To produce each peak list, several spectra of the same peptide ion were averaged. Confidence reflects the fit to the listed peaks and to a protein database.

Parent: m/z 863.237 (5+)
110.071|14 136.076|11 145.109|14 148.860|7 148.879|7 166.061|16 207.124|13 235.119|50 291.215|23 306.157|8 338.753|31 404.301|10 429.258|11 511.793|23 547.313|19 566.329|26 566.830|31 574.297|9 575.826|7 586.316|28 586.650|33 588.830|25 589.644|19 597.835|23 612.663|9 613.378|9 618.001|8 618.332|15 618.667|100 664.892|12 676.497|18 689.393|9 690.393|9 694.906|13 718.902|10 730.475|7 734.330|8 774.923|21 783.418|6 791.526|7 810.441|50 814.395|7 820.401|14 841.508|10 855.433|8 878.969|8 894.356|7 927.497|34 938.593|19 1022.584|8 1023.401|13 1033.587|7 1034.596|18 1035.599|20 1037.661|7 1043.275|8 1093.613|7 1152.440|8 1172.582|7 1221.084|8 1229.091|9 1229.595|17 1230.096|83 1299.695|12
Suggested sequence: [+144.1021]-LAK[+144.1021]EYEATLEEC[+57.0215]C[+57.0215]AK[+144.1021]DDPHAC[+57.0215]YSTVFDK[+144.1021]LK[+144.1021], firm
PTMs: an iTRAQ 4-plex tag on the N-terminus, an iTRAQ 4-plex tag on K3, carbamidomethylation on C12, carbamidomethylation on C13, an iTRAQ 4-plex tag on K15, carbamidomethylation on C21, an iTRAQ 4-plex tag on K28 and an iTRAQ 4-plex tag on K30
Molecular formula: C175[13C]15H299N44[15N]5O58S3
Monoisotopic mass: 4311.1471 Da
Bonds covered: 19 of 29
Identified fragments: y(1) 291.22, y(2) 404.30, y(3) 676.50, y(3)^2+ 338.75, y(4) 791.53, y(5) 938.59, y(6) 1037.66, y(8)^2+ 613.38, y(9)^2+ 694.91, y(10)^2+ 774.92, y(11)^2+ 810.44, y(12)^2+ 878.97, y(12)^3+ 586.32, y(13)^2+ 927.50, y(13)^3+ 618.67, b(4) 730.48, b(6) 1022.58, b(6)^2+ 511.79, b(7) 1093.61, b(7)^2+ 547.31, b(8)^2+ 597.84, b(10)^2+ 718.90, b(11)^2+ 783.42, b(16)^2+ 1172.58, b(17)^2+ 1230.10, b(17)^3+ 820.40, b(8)-H2O^2+ 588.83, b(17)-H2O^2+ 1221.08, PH-CO internal 207.12, PH internal 235.12, PHA internal 306.16, AK[+144.1021]DD internal 574.30, imm. H 110.07, imm. Y 136.08, intact tag 145.11, y(12)^3+ isotope 586.65

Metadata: Source species: Plasmodium falciparum. Fragmented by HCD.